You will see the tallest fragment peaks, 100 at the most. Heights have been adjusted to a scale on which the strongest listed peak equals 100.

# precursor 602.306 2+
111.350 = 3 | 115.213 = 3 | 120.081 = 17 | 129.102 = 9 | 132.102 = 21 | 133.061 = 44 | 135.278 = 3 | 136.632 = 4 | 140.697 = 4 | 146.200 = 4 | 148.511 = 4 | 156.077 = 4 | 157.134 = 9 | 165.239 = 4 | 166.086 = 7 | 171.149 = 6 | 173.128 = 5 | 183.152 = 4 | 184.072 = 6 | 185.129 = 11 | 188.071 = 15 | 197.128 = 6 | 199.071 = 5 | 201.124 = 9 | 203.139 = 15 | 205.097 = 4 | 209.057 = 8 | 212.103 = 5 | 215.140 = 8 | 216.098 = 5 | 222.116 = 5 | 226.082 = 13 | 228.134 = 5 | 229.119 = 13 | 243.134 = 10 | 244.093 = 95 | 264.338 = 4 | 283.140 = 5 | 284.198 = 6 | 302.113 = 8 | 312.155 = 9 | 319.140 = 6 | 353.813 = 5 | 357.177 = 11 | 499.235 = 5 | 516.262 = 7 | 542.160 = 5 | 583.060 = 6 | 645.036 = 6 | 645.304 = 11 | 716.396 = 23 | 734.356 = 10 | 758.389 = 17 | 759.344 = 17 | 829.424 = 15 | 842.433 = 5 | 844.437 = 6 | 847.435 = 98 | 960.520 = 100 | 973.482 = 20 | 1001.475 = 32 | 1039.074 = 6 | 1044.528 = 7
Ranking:
* DQLMDRIEAL: 99%
Mods: none
Chemical formula: C50H86N14O18S
Explained intensity: 60%
Cleavages seen: 6 of 9
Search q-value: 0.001
Identified fragments: {"y8+": 960.520, "y7+": 847.435, "b2+": 244.093, "b8+": 1001.475, "y6+": 716.396, "y1+": 132.102, "a8+": 973.482, "b6+": 759.344, "y7-H2O+": 829.424, "y2+": 203.139, "b2-H2O+": 226.082, "b3+": 357.177, "y2-H2O+": 185.129, "internal IE": 243.134, "internal IE-CO": 215.140, "internal LMDR": 516.262, "a2+": 216.098}

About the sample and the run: Derived from Caenorhabditis elegans. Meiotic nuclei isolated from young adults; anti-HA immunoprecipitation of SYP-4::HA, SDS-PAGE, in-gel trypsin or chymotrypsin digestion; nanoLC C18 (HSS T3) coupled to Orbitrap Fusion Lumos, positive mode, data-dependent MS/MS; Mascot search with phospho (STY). Sample conditions: strain: syp-4::ha(ie29); gfp::cosa-1(meIs8); genotype: HA-tagged SYP-4, GFP-tagged COSA-1; material: meiotic nuclei from germline; time: young adult (48 hours after L1); medium: peptone-enriched nematode growth medium with E. coli OP50; treatment: bait: anti-HA antibody (SYP-4::HA); extract: anti-HA immunoprecipitation, in-gel digestion. The digest was prepared with chymotrypsin.